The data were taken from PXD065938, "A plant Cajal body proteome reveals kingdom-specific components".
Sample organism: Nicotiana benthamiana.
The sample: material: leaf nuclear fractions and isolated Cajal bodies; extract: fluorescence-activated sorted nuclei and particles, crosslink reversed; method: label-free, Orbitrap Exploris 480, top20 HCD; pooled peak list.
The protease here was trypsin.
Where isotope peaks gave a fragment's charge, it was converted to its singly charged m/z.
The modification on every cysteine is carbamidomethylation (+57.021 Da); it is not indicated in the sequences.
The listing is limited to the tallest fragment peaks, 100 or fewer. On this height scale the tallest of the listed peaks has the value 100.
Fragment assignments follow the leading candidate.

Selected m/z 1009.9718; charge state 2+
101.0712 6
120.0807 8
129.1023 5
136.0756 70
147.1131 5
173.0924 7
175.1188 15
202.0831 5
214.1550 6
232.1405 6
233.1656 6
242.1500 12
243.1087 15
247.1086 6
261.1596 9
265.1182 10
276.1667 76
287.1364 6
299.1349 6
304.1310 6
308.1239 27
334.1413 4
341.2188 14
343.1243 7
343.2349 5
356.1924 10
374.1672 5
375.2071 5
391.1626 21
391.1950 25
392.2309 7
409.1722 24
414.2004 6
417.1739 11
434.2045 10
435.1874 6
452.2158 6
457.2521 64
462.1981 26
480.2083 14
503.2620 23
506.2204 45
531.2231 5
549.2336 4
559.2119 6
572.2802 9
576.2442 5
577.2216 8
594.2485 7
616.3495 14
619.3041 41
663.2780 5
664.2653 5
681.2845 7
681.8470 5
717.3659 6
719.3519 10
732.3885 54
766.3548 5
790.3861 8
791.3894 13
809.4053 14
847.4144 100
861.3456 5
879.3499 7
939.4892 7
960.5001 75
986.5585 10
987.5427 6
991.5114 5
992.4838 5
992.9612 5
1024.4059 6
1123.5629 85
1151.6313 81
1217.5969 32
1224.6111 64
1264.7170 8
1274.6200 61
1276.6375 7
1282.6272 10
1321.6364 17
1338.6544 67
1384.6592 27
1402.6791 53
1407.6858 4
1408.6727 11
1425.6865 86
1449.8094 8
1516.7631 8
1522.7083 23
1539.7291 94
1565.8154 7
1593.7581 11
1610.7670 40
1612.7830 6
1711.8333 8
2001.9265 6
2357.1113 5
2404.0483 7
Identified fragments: immonium Y = 136.0756; int(TA) = 173.0924; y1 = 175.1188; int(NS) = 202.0831; int(YT-H2O) = 247.1086; int(YT) = 265.1182; y2 = 276.1667; int(TAN) = 287.1364; b3 = 308.1239; y3-NH3 = 374.1672; b4-H2O = 391.1626; y3 = 391.1950; b4 = 409.1722; int(NSNT) = 417.1739; a5 = 452.2158; b5-H2O = 462.1981; b5 = 480.2083; y4 = 506.2204; b6-H2O = 576.2442; b6-NH3 = 577.2216; b6 = 594.2485; y5 = 619.3041; b7-H2O = 663.2780; b7 = 681.2845; y6 = 732.3885; y7 = 847.4144; b9-NH3 = 879.3499; y8 = 960.5001; y9 = 1123.5629; y10 = 1224.6111; y11-NH3 = 1321.6364; y11 = 1338.6544; y12-H2O = 1407.6858; y12 = 1425.6865; y13-NH3 = 1522.7083; y13 = 1539.7291; y14 = 1610.7670
Ranking:
#1 SGYTANSNTYIDLLDDTR, secure, 99%
Mods: none | Elemental formula: C85H131N23O34 | Theoretical neutral mass: 2017.9229 Da | Error: +3.1 ppm | Neutral mass: 2017.929 Da | Order not fixed by the main ion series: S1-Y3